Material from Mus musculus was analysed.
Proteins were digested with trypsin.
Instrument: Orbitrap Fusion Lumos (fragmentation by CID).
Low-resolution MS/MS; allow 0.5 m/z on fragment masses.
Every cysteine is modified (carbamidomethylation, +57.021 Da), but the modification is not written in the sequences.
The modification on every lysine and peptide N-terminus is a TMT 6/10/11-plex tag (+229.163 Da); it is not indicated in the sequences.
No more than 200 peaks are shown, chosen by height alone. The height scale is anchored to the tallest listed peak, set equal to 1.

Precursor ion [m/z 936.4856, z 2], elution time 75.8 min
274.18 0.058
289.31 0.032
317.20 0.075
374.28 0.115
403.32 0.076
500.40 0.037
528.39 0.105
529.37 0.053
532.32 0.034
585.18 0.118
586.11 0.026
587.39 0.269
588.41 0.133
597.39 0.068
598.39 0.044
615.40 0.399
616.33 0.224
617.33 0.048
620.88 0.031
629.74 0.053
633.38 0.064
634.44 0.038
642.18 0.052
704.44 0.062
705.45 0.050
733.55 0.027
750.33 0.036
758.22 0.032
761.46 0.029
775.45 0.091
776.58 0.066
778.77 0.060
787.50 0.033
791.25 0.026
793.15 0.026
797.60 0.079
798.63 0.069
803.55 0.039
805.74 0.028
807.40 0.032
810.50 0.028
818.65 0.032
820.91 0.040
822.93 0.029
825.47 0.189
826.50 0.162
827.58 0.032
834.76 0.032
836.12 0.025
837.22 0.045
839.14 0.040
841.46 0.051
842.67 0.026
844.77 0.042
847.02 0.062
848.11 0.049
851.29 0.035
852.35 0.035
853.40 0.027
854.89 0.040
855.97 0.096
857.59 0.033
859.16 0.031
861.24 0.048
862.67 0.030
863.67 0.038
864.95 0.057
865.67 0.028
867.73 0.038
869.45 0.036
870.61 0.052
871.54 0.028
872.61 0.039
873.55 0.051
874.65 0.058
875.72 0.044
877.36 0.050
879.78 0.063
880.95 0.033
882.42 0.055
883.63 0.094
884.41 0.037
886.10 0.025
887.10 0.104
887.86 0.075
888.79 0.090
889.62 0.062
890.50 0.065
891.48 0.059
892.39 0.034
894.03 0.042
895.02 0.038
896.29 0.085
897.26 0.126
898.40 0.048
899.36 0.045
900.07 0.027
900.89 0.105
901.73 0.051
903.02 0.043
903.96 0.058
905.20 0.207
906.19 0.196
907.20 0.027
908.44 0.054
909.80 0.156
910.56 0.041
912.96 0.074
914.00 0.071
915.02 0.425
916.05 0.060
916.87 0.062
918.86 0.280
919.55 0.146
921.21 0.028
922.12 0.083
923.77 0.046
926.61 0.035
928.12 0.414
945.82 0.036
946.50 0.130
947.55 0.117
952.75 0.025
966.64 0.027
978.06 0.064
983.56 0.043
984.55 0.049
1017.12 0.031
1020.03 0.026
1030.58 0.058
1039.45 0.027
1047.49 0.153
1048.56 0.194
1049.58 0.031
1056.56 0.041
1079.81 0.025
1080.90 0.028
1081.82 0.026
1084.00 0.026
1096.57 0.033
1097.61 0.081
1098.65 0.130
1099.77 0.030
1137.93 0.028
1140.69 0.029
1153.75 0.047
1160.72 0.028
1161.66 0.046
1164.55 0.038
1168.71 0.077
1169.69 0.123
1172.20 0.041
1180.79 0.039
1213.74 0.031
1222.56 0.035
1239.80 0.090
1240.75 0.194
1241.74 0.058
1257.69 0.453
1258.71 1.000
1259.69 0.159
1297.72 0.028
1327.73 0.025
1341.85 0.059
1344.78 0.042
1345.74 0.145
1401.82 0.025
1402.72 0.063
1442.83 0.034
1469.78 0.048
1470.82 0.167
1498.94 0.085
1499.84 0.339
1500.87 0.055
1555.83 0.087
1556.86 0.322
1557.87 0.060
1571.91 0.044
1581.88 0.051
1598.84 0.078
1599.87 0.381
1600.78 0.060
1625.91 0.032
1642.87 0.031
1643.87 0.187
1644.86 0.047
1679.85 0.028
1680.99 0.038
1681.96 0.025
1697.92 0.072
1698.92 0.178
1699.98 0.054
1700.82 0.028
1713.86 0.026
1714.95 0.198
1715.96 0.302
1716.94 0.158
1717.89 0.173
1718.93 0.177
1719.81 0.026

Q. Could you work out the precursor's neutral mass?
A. From (m/z − 1.00728) × 2 we get 1870.957 Da.

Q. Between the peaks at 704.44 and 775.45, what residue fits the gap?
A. The difference is 71.01, which corresponds to alanine (A), residue mass 71.04.

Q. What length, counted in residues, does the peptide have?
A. Residues: 17.

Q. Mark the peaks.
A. 274.18 (y2 +VR), 403.32 (y3 +E), 532.32 (y4 +E), 633.38 (y5 +T), 704.44 (y6 +A), 775.45 (y7 +A), 946.50 (y9 +GN), 1047.49 (y10 +T), 1160.72 (y11 +L), 1257.69 (y12 +P), 1344.78 (y13 +S), 1401.82 (y14 +G), 1498.94 (y15 +P), 1555.83 (y16 +G), 317.20 (b1 +S), 374.28 (b2 +G), 528.39 (b4 +PG), 615.40 (b5 +S), 825.47 (b7 +PL), 926.61 (b8 +T), 983.56 (b9 +G), 1097.61 (b10 +N), 1168.71 (b11 +A), 1239.80 (b12 +A), 1469.78 (b14 +TE), 1598.84 (b15 +E), 1697.92 (b16 +V), 1240.75 (y12-17), 597.39 (b5-18), 807.40 (b7-18), 1679.85 (b16-18), 289.31 (a1), 500.40 (a4), 587.39 (a5), 797.60 (a7), 1241.74 (y12-17 M+1)

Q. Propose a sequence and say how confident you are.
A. SGPGSPLTGNAATEEVR
Assignment confidence: very high
Other candidates: -

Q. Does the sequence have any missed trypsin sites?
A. Missed sites: 0.

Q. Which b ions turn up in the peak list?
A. b1, b2, b4, b5, b7, b8, b9, b10, b11, b12, b14, b15 and b16.